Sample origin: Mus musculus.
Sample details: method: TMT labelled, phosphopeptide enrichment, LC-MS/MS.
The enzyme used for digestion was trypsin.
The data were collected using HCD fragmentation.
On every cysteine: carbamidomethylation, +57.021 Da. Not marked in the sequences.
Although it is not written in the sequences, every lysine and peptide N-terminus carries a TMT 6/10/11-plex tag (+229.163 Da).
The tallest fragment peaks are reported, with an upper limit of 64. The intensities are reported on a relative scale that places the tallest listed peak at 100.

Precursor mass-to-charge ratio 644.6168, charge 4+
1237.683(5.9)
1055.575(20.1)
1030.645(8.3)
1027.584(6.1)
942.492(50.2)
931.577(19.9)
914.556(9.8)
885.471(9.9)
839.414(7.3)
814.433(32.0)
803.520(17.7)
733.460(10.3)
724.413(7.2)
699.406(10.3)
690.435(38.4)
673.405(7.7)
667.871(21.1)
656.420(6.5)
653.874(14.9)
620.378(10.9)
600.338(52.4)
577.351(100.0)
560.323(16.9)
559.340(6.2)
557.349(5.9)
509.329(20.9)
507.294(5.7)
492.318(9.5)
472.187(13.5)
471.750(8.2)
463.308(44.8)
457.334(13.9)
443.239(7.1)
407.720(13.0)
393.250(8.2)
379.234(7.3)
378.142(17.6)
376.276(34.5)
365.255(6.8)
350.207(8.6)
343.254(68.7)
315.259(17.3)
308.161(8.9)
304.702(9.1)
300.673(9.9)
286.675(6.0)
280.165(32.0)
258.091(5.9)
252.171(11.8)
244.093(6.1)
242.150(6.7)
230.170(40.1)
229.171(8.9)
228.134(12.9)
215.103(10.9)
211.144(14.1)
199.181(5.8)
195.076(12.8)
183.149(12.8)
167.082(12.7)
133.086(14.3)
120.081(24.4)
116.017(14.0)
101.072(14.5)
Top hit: IPCVDAGLIS(+79.97)PLVQLLNSK
Confidence: near certain
Calculated mass: 2574.4262 Da
Precursor error: +4.6 ppm
Intensity explained: 67%
Fragment annotation: 376.276 y1, 463.308 y2, 577.351 y3, 690.435 y4, 803.520 y5, 931.577 y6, 1030.645 y7, 343.254 b1, 600.338 b3, 699.406 b4, 814.433 b5, 885.471 b6, 942.492 b7, 1055.575 b8, 559.340 y3-H2O, 560.323 y3-NH3, 673.405 y4-NH3, 914.556 y6-NH3, 1237.683 b10-H3PO4, 315.259 a1, 1027.584 a8, 183.149 int(PL-CO), 211.144 int(PL), 215.103 int(VD), 228.134 int(VQ), 242.150 int(QL), 244.093 int(DAG), 258.091 int(PC), 378.142 int(IS(+79.97)P), 472.187 int(PCVD), 101.072 immonium Q, 230.170 whole tag